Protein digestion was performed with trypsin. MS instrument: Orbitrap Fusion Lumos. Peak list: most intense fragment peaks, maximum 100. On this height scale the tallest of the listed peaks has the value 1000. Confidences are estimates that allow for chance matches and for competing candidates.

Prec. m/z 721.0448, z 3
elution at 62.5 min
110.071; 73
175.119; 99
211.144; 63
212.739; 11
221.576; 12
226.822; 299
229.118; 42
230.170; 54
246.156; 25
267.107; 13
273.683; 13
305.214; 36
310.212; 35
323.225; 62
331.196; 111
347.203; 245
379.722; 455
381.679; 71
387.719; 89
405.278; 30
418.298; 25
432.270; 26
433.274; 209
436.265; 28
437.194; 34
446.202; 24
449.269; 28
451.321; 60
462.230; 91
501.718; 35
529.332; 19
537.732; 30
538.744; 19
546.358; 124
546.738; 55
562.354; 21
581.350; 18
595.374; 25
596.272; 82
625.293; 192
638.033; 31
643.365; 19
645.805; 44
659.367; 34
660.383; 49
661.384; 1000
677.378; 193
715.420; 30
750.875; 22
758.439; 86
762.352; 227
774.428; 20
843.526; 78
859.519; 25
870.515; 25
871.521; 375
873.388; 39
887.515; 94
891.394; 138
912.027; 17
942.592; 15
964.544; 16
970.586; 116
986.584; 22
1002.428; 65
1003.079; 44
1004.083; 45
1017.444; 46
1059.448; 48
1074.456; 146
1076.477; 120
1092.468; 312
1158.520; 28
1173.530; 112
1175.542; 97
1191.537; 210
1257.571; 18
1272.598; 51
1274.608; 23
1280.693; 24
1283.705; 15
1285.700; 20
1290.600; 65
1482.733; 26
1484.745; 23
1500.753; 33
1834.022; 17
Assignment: no peptide assigned
Neutral mass: 2160.113 Da